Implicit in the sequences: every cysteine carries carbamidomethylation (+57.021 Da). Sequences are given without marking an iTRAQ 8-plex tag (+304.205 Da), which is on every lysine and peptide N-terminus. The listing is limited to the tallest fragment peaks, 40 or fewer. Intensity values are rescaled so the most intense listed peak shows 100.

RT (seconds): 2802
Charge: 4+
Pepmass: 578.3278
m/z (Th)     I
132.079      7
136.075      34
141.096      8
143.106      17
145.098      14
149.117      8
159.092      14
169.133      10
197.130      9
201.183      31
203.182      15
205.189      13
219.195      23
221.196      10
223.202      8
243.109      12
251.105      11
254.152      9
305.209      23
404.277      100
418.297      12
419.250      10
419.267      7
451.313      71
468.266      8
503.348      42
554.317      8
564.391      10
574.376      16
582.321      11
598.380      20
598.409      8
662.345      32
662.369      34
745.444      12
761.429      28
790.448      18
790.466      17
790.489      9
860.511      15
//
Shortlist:
1. VVATDYNQVATVFFK (prob. 99%)
Modified residues: only the fixed ones
Molecular formula: C94[13C]14H168N24[15N]2O29
Theoretical neutral mass: 2309.2881 Da
Matched intensity: 44%
Cleavages seen: 7 of 14
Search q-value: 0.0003
Order not fixed by the main ion series: T4-D5, Y6-V12
Peak identities: 451.313 is y_1; 598.380 is y_2; 745.444 is y_3; 404.277 is b_1; 503.348 is b_2; 574.376 is b_3; 790.466 is b_5; 136.075 is Imm-Y; 305.209 is intact tag

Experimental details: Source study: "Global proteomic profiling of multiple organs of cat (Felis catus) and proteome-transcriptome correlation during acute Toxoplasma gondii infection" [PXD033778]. The sample comes from Felis catus. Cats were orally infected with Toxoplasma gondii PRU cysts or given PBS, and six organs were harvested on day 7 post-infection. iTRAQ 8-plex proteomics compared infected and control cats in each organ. Experimental condition: time: 7 days post-infection. The digesting enzyme was trypsin. MS/MS acquired on TripleTOF 5600.